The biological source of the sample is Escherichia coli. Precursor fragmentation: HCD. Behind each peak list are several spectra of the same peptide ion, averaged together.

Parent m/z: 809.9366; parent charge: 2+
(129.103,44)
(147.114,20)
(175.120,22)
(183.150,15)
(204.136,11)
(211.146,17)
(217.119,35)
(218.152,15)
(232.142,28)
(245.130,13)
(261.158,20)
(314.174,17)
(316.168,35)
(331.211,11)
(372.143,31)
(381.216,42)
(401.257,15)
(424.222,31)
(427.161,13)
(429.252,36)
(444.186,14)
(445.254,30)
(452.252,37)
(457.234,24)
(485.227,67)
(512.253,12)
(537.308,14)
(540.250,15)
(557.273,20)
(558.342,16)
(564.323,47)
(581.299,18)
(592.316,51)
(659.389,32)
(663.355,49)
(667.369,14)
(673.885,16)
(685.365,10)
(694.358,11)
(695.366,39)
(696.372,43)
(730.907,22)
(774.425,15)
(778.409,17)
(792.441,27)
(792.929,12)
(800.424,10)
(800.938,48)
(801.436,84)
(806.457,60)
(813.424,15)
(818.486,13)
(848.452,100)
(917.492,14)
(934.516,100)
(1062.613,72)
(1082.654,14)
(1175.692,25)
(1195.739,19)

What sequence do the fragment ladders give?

Taking the precursor at m/z 809.9366 with its charge of 2+, we get a neutral mass of 1617.859 Da.

Reading the y ions from the C-terminus, with water plus a proton (19.018) as the start:
y1 175.120: +156.102 = R
y2 232.142: +57.022 = G
y3 331.211: +99.069 = V
y4 445.254: +114.043 = N
y5 558.342: +113.088 = L/I
y6 659.389: +101.047 = T
y7 806.457: +147.068 = F
y8 934.516: +128.059 = Q
y9 1062.613: +128.097 = K
y10 1175.692: +113.079 = L/I
From the final y ion to the whole peptide (MH+): 443.17 = an unassigned stretch

The b series goes from the N-terminus, and its starting value is a proton (1.007):
b(n) 444.186: +443.179 = an unassigned stretch
b(n) 557.273: +113.087 = L/I
b(n) 685.365: +128.092 = K
b(n) 813.424: +128.059 = Q

These singly charged ions give only part of the sequence: {443.179}LKQFTLNVGR. I and L are not distinguished.

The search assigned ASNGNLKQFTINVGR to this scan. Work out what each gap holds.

443.179: ASNGN, 443.176 by calculation
Peptide mass: 1617.859 Da (calculated).

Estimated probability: 99%
Interpreted peaks:
175.120,y1
232.142,y2
331.211,y3
445.254,y4
558.342,y5
659.389,y6
806.457,y7
934.516,y8
1062.613,y9
1175.692,y10
673.885,y12++
730.907,y13++
774.425,y14++
444.186,b5
557.273,b6
685.365,b7
813.424,b8
917.492,y8-NH3
427.161,b5-NH3
540.250,b6-NH3
800.938,precursor-H2O++
801.436,precursor-NH3++